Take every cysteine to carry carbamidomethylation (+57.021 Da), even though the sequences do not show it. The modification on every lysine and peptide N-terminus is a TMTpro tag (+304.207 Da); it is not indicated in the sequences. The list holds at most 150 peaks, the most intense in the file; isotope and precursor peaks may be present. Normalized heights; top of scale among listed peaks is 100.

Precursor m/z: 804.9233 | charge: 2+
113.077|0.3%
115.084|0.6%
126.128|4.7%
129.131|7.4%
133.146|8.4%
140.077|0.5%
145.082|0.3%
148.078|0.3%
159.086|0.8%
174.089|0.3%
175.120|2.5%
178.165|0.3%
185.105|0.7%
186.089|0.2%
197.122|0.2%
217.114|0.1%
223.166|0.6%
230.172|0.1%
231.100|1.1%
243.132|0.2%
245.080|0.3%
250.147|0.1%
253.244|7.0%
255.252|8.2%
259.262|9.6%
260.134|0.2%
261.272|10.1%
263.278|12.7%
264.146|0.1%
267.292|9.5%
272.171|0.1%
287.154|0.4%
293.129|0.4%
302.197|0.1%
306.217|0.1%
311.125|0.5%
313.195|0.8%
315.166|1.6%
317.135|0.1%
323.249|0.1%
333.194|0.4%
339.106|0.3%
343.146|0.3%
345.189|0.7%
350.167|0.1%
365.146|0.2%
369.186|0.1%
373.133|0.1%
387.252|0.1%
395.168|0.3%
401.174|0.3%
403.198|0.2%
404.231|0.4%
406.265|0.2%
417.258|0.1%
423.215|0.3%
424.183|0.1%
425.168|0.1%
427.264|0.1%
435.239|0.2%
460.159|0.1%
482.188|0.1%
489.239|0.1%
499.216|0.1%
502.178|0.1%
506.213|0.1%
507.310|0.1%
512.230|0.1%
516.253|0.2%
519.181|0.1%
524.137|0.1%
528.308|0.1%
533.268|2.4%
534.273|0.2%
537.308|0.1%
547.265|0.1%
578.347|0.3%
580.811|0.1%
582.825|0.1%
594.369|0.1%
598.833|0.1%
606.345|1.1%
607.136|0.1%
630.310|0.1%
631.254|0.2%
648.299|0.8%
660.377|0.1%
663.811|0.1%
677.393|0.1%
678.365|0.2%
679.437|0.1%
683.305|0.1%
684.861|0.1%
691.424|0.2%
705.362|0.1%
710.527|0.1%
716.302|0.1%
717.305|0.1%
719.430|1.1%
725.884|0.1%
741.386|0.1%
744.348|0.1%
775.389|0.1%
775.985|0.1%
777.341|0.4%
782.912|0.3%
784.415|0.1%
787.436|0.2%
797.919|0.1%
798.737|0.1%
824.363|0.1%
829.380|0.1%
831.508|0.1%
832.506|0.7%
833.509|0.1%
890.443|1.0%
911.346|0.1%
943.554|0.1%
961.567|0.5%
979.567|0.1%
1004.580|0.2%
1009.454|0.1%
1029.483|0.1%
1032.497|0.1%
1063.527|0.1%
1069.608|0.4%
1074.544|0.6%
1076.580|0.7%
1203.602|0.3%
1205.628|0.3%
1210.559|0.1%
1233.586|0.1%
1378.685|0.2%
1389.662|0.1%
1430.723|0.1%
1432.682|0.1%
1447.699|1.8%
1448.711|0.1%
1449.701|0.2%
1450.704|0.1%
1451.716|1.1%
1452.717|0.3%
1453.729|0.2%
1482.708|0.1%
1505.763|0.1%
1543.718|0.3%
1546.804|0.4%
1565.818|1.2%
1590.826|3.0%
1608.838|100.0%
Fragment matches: reporter ion 126.13; reporter ion 129.13; reporter ion 133.15; y1+ 175.12; y3+ 404.23; b1+ 406.27; a2+ 507.31; y4+ 533.27; y4+ 13C 534.27; a3+ 578.35; b3+ 606.35; y5+ 648.30; b4+ 719.43; y6+ 777.34; b5+ 832.51; b5+ 13C 833.51; b6-H2O+ 943.55; b6+ 961.57; y9+ 1074.54; b7+ 1076.58; y10+ 1203.60; b8+ 1205.63; precursor+ 1608.84
Ranked matches:
- TEAILEDEQTR, probability 0.90
Mods: only the fixed ones | Formula: C61[13C]7H114N16[15N]2O26 | Monoisotopic mass: 1607.8327 Da | Mass error: -0.4 ppm | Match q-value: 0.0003 | Precursor neutral mass: 1607.832 Da

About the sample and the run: The sample was obtained from Cricetulus griseus. Recorded for this sample: run type: fraction series; strain: CHO-K1 GS; material: cells; extract: tryptic peptides, high pH reversed-phase fraction; fraction: fraction 1. Digestion protease: trypsin. MS used: timsTOF Pro.